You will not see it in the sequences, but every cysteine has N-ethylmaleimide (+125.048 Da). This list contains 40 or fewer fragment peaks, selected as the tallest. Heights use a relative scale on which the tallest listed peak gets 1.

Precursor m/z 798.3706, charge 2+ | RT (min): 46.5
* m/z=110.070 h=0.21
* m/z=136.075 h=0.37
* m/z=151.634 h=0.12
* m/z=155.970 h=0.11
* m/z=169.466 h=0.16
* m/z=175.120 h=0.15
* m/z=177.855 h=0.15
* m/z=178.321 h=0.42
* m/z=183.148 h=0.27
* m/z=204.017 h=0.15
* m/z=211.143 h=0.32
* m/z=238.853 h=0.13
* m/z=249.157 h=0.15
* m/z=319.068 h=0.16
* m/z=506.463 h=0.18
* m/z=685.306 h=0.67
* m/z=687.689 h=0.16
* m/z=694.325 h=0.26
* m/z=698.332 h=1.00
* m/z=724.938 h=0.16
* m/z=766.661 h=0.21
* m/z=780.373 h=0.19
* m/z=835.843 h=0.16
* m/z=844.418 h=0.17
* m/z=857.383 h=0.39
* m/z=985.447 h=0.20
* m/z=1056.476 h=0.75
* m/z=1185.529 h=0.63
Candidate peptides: {"AEPLEAQYEMSATR": "65%", "AEPIEAQYEMSATR": "35%"}
Neutral mass: 1594.727 Da
Ion assignments, taking the likeliest candidate:
| m/z | ion |
|---|---|
| 175.120 | y1+ |
| 694.325 | y6+ |
| 857.383 | y7+ |
| 985.447 | y8+ |
| 1056.476 | y9+ |
| 1185.529 | y10+ |
| 698.332 | y12++ |
| 211.143 | internal PL |
| 136.075 | imm. Y |

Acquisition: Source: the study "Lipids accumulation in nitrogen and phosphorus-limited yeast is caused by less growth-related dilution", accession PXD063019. Organisms in this study: Yarrowia lipolytica and Rhodotorula toruloides. Sample details: strain: IFO0880; material: cells; method: label-free data-dependent acquisition, Orbitrap Fusion Lumos. The enzyme used for digestion was trypsin. Fragmented using HCD.